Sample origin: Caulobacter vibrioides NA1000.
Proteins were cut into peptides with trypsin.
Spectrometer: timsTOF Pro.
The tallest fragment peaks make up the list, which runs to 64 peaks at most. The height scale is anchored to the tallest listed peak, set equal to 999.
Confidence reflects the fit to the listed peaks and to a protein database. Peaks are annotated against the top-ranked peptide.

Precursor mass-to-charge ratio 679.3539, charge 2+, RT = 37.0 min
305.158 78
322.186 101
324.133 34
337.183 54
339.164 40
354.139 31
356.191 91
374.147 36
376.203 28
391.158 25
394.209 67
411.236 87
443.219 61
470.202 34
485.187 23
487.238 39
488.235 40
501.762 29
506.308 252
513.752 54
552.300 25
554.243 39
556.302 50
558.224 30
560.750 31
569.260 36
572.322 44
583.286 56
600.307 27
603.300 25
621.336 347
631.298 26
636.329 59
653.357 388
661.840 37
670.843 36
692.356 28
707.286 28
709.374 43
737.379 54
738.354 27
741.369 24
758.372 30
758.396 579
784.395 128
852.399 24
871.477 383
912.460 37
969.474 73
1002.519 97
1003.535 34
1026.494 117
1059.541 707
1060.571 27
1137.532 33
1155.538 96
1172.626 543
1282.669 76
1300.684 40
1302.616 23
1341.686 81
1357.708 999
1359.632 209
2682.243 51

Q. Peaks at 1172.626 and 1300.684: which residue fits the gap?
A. The gap comes to 128.058. The residue that fits is glutamine (Q), residue mass 128.059.

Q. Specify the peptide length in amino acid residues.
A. The peptide is 12 residues long.

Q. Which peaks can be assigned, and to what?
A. 322.186 -> y2 +FR, 506.308 -> y4 +AL, 621.336 -> y5 +D, 758.396 -> y6 +H, 871.477 -> y7 +L, 1002.519 -> y8 +M, 501.762 -> y8 2+, 1059.541 -> y9 +G, 1172.626 -> y10 +I, 1300.684 -> y11 +Q, 356.191 -> b4, 487.238 -> b5 +M, 600.307 -> b6 +L, 737.379 -> b7 +H, 852.399 -> b8 +D, 305.158 -> y2-NH3, 741.369 -> y6-NH3, 1282.669 -> y11-H2O, 339.164 -> b4-NH3, 470.202 -> b5-NH3, 583.286 -> b6-NH3, 572.322 -> a6, 670.843 -> parent-NH3 2+, 1357.708 -> parent, 324.133 -> HDA internal

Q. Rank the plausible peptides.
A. GQIGMLHDALFR (prob. 0.99)

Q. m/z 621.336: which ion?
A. Ion y5 is the peak at m/z 621.336: the last 5 residues (DALFR), charge 1+.